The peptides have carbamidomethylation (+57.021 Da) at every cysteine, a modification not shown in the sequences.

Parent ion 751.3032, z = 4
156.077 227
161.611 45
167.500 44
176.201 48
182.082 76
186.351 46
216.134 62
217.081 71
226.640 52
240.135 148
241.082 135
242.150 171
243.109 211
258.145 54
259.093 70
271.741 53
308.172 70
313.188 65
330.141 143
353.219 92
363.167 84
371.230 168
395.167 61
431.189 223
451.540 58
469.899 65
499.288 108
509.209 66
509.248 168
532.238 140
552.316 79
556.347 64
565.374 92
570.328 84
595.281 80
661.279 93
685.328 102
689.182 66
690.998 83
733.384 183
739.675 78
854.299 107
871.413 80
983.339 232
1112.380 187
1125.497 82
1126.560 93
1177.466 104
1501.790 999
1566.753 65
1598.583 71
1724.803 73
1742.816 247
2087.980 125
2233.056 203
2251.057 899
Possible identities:
  NQEHDDDEEEEEVKVDQGSEETTSSH: 0.90
Mods: none; Precursor error: +0.7 ppm; Share of listed intensity explained: 25%; Backbone bonds with an ion: 12 of 25; Protein match: Serine palmitoyltransferase 2 (sptl-2, Q20375); Position in protein: 30-55; Organism: Caenorhabditis elegans; Cleavage: one end was not made by the enzyme; Order taken from the database: N1-Q2, E3-H4, E10-V13, K14-V15, D16-E20
Annotated peaks:
ion	m/z
y1	156.08
b2	243.11
y3	330.14
int(QEH)	395.17
y4	431.19
b4	509.21
y5	532.24
y6	661.28
b7	854.30
b8	983.34
b9	1112.38
y11	1177.47
b13	1598.58

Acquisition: Organism of origin: Caenorhabditis elegans. Sample details: strain: syp-4::ha(ie29); gfp::cosa-1(meIs8); genotype: HA-tagged SYP-4, GFP-tagged COSA-1; material: meiotic nuclei from germline; time: young adult (48 hours after L1); medium: peptone-enriched nematode growth medium with E. coli OP50; treatment: bait: anti-HA antibody (SYP-4::HA); extract: anti-HA immunoprecipitation, in-gel digestion. Proteolysis: chymotrypsin.